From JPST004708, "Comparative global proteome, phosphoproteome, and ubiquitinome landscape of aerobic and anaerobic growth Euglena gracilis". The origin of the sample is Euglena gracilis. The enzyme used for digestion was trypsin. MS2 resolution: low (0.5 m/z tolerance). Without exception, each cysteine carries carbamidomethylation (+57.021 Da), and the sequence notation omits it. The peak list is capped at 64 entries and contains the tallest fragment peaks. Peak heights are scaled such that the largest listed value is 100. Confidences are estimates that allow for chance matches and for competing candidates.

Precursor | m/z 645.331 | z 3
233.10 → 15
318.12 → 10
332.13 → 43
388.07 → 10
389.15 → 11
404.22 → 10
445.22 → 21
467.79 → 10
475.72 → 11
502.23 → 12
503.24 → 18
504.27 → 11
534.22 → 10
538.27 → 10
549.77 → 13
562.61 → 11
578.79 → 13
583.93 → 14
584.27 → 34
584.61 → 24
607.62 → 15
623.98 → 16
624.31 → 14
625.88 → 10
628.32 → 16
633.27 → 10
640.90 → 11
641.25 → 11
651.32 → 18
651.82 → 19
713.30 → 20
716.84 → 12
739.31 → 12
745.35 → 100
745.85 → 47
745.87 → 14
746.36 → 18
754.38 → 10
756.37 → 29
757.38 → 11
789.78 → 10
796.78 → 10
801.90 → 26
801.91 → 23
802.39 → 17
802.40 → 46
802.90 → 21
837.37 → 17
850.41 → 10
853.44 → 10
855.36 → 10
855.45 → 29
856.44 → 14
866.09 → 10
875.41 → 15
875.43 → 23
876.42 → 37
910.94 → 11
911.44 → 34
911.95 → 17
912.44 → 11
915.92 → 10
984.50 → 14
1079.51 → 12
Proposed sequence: LAM[+15.9949]IGMFGLEVQSHVTGK - 99%
PTMs: oxidation on M3 | Molecular formula: C85H140N22O25S2 | Theoretical neutral mass: 1932.9801 Da | Matched intensity: 48% | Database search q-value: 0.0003 | Neutral mass: 1932.971 Da | Residues whose order the peaks leave open: F7-G8, S13-H14, V15-T16, G17-K18
Explained peaks: 332.13 [b3], 404.22 [y4], 445.22 [b4], 475.72 [b9 2+], 502.23 [b5], 549.77 [y10 2+], 584.27 [y16 3+], 628.32 [y6], 633.27 [b6], 651.82 [y12 2+], 716.84 [y13 2+], 739.31 [y7-NH3], 745.35 [y14 2+], 756.37 [y7], 757.38 [y7 13C], 802.40 [y15 2+], 837.37 [b8], 855.45 [y8], 856.44 [y8 13C], 866.09 [b16 2+], 875.43 [y16 2+], 911.44 [y17 2+], 984.50 [y9], 1079.51 [b10]